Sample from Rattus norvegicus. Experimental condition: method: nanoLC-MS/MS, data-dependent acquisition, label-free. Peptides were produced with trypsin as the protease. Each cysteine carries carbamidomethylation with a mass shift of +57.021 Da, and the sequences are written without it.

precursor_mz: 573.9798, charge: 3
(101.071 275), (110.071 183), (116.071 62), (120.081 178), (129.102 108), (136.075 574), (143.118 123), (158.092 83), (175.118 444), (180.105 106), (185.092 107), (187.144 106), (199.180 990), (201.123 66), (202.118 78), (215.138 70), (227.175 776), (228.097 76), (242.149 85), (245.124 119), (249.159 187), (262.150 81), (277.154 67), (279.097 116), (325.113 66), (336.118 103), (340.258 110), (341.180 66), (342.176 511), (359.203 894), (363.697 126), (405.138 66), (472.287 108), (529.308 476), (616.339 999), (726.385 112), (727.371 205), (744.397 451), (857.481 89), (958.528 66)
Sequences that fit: {"LLIYDGSTLQSGIPSR": "99%"}
Modifications: none
Calculated mass: 1718.9203 Da
Error: -1.6 ppm
Share of listed intensity explained: 89%
Backbone bonds with an ion: 11 of 15
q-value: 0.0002
Residues the ladder does not order: Y4-S7
Fragment annotation: immonium Q at 101.07, immonium Y at 136.08, y1-NH3 at 158.09, y1 at 175.12, y3++ at 180.11, internal PS at 185.09, internal TL-CO at 187.14, a2 at 199.18, internal TL at 215.14, b2 at 227.18, internal LQ at 242.15, y2-NH3 at 245.12, internal IY-CO at 249.16, y2 at 262.15, internal IY at 277.15, internal YD at 279.10, internal YDG at 336.12, b3 at 340.26, y3-NH3 at 342.18, y3 at 359.20, y7-H2O++ at 363.70, y4 at 472.29, y5 at 529.31, y6 at 616.34, y7-H2O at 726.39, y7-NH3 at 727.37, y7 at 744.40, y8 at 857.48, y9 at 958.53